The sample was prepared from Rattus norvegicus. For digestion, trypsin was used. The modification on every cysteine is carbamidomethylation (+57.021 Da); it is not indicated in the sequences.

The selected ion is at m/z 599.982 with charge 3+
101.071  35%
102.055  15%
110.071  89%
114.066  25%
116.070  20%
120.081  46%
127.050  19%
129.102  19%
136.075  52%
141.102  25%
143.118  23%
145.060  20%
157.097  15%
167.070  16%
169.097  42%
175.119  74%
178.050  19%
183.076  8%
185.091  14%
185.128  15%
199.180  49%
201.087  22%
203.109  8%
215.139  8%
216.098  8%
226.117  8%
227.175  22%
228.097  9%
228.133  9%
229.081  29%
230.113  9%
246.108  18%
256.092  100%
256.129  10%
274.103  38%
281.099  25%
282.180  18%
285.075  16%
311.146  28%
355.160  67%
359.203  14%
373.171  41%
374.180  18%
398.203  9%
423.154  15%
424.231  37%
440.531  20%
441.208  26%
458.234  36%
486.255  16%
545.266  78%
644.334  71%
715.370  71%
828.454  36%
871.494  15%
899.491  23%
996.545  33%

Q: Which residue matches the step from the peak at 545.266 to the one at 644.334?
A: The gap comes to 99.068. The residue that fits is valine (V), residue mass 99.068.

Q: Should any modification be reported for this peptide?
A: None.

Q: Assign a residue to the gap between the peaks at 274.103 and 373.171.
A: The residue mass of valine (V) is 99.068, which matches the gap of 99.068.

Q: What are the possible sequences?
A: GDTVLTQSPALAVSPGER (99%)

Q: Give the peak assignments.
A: imm. Q = 101.071, imm. E = 102.055, internal-PA-CO = 141.102, a2 = 145.060, internal-SP-CO = 157.097, internal-PA = 169.097, y1 = 175.119, internal-SP = 185.091, internal-AL = 185.128, internal-LT = 215.139, internal-QS = 216.098, internal-TQ = 230.113, a3 = 246.108, b3-H2O = 256.092, internal-SPA = 256.129, b3 = 274.103, internal-PAL = 282.180, b4-H2O = 355.160, b4 = 373.171, y4-NH3 = 441.208, y4 = 458.234, b5 = 486.255, y5 = 545.266, y6 = 644.334, y8 = 828.454, y9 = 899.491, y10 = 996.545

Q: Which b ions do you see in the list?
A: b3, b4 and b5.

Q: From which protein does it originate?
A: Ig-like domain-containing protein (A0ABK0LT03), residues 12 to 29; it is shared, with other genes numbering 3.

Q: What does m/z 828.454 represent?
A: Assignment for m/z 828.454: y8, i.e. the last 8 residues (LAVSPGER), charge 1+.

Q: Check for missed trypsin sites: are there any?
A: None present.